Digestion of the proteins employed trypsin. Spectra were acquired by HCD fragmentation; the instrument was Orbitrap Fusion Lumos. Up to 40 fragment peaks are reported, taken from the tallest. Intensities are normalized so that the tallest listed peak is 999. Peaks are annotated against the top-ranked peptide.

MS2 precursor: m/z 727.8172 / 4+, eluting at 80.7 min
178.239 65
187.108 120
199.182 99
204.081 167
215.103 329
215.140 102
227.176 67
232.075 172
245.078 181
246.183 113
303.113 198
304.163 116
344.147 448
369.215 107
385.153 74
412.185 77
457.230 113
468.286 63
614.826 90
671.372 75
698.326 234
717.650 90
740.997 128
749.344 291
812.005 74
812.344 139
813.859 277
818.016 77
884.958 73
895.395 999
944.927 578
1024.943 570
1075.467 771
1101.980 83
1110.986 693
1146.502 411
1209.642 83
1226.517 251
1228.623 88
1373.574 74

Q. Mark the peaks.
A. y2 304.163 | y5 698.326 | y12²⁺ 749.344 | y13²⁺ 813.859 | y14²⁺ 895.395 | y15²⁺ 944.927 | y16²⁺ 1024.943 | y17²⁺ 1075.467 | y18²⁺ 1110.986 | y18³⁺ 740.997 | y19²⁺ 1146.502 | y20²⁺ 1226.517 | y20³⁺ 818.016 | b2 215.103 | b3 344.147 | b4 457.230 | y18-H2O²⁺ 1101.980 | a2 187.108 | int. C(+57.02)A-CO 204.081 | int. C(+57.02)A 232.075 | int. DE 245.078 | int. C(+57.02)AA 303.113

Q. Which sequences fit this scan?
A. VDEIC(+57.02)AATC(+57.02)VYEGNREEVDQHEER
Conf.: very strong